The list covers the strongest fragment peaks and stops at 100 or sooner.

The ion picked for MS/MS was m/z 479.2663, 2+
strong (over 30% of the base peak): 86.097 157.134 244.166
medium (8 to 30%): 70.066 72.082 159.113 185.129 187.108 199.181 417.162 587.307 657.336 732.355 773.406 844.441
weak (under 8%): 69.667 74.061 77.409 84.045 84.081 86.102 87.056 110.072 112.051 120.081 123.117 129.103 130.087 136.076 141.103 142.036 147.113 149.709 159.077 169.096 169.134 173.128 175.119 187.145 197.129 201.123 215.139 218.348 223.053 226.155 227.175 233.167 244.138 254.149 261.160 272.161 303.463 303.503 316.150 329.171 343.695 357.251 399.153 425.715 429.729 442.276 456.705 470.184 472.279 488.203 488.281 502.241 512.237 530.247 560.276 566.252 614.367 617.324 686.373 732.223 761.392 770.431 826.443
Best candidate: LASVDDIPK - secure, 99%
Chemical formula: C42H72N10O15
Monoisotopic mass: 956.5179 Da
Precursor error: +0.2 ppm
Matched intensity: 66%
Neutral mass: 956.518 Da
Matched peaks: 147.11 is y1 +K; 244.17 is y2 +P; 357.25 is y3 +I; 472.28 is y4 +D; 587.31 is y5 +D; 686.37 is y6 +V; 343.70 is y6++; 773.41 is y7 +S; 844.44 is y8 +A; 185.13 is b2 +LA; 272.16 is b3 +S; 129.10 is y1-H2O; 130.09 is y1-NH3; 226.16 is y2-H2O; 826.44 is y8-H2O; 254.15 is b3-H2O; 157.13 is a2; 159.08 is internal-AS; 159.11 is internal-SV-CO; 169.10 is internal-SV-H2O; 187.11 is internal-SV; 417.16 is internal-SVDD; 70.07 is imm(P); 72.08 is imm(V); 84.08 is imm(K-NH3); 86.10 is imm(L/I)

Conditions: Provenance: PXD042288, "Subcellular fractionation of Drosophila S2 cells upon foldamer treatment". Sample organism: Drosophila melanogaster. The proteins were cleaved with trypsin. The measurements used Q Exactive HF as the mass spectrometer and HCD for fragmentation.